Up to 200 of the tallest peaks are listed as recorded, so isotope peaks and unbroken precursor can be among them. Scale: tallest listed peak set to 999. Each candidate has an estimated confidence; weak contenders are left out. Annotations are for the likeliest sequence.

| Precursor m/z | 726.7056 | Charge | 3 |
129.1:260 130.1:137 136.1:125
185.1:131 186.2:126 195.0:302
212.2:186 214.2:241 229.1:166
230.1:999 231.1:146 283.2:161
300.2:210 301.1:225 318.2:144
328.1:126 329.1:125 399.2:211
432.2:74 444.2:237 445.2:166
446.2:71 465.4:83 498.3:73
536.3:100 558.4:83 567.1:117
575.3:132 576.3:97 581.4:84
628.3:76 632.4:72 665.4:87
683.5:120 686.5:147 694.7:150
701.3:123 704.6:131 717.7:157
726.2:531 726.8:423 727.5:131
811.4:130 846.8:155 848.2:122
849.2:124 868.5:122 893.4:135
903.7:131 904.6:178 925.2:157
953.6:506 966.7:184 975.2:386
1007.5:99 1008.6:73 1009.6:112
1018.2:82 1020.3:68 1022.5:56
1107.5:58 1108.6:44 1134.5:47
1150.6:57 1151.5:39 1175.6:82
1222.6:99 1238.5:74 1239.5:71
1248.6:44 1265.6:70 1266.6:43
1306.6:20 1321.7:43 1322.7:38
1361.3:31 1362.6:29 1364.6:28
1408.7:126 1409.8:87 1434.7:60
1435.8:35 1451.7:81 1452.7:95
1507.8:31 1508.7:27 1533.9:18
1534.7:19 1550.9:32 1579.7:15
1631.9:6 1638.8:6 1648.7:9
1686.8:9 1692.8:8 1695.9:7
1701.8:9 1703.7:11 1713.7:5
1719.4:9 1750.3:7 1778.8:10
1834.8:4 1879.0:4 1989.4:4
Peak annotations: {"318.2": "y2+ +K[+43.0058]K", "465.4": "y3+ +F", "536.3": "y4+ +A", "665.4": "y5+ +E", "893.4": "y7+ +DI", "1150.6": "y9+ +EK", "1265.6": "y10+ +D", "1364.6": "y11+ +V", "1451.7": "y12+ +S", "1550.9": "y13+ +V", "811.4": "y14++ +A", "868.5": "y15++ +N", "975.2": "y17++ +VN", "230.1": "b2+ +TQ", "628.3": "b6+", "701.3": "b13++", "1713.7": "b16+ +IEA", "129.1": "y1-H2O+", "300.2": "y2-H2O+", "1248.6": "y10-NH3+", "1434.7": "y12-NH3+", "212.2": "b2-H2O+", "1007.5": "b18-H2O++", "301.1": "a3+ or y2-NH3+", "1151.5": "y9+ M+1", "1266.6": "y10+ M+1", "1435.8": "y12-NH3+ M+1"}
Top hit: TQVNNAVSVDEKDIEAFK[+43.0058]K
Confidence: 90%
Alternative assignments: nothing close
Chemical formula: C93H152N26O34
Theoretical neutral mass: 2177.0964 Da
Precursor mass error: -0.7 ppm
Share of listed intensity explained: 32%
Observed mass: 2177.095 Da
Residues the ladder does not order: T1-Q2, V3-N4, E11-K12, K18-K19

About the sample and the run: The protein sample was treated with trypsin for digestion. The instrument was Orbitrap Fusion, and the fragmentation method was HCD. Fragments were measured at unit resolution, so match them within 0.5 m/z.